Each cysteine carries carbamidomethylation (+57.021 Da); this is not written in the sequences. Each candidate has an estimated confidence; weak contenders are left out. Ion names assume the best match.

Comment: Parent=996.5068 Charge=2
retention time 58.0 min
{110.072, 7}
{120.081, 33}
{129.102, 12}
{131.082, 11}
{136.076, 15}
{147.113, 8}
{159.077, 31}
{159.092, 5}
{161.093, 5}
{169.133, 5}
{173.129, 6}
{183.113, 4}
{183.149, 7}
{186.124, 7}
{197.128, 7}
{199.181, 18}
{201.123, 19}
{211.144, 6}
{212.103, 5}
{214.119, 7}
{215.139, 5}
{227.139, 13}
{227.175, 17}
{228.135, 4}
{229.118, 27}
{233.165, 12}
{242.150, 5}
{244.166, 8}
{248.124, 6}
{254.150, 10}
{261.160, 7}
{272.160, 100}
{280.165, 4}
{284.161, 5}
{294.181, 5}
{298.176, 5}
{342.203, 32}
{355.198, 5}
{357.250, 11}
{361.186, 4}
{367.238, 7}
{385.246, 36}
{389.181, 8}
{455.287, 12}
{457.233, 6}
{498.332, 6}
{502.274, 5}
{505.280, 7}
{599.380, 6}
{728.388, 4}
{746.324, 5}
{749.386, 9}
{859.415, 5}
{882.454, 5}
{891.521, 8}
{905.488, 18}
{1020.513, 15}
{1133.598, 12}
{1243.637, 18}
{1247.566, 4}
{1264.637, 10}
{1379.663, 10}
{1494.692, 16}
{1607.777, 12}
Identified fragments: 120.081 = immonium F, 131.082 = a2, 159.077 = b2, 161.093 = y2, 173.129 = internal IS-28, 183.113 = internal IS-18, 199.181 = internal II-28, 201.123 = internal IS, 227.175 = internal II, 229.118 = internal LD, 233.165 = internal FI-28, 244.166 = a3, 248.124 = y3, 254.150 = b3-18, 261.160 = internal FI, 272.160 = b3, 342.203 = internal ILD, 357.250 = a4, 367.238 = b4-18, 385.246 = b4, 389.181 = internal PGSF, 455.287 = internal IILD, 457.233 = internal ILDD, 498.332 = b5, 728.388 = b7, 749.386 = y8, 905.488 = y9, 1020.513 = y10, 1133.598 = y11, 1243.637 = b11, 1264.637 = y12, 1379.663 = y13, 1494.692 = y14, 1607.777 = y15
Hits: {"SAIILDDMIDRPGSFISAA": "99%"}
Modified residues: none
Chemical formula: C87H142N22O29S
Error: -2.2 ppm
Matched intensity: 74%
Bonds covered: 12 of 18
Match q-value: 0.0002
Measured neutral mass: 1990.999 Da
Peptide ends: one end was not made by the enzyme
Order not shown by the fragments: S1-A2, P12-I16

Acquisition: Source species: Saccharomyces cerevisiae. Conditions of this sample: material: affinity-purified protein complexes from cell lysate; medium: YPD rich medium; time: grown to OD600 1.0; extract: anti-FLAG or IgG bead affinity purification, on-bead trypsin digest. Digest: trypsin. How were the spectra acquired? On Q Exactive HF, using HCD.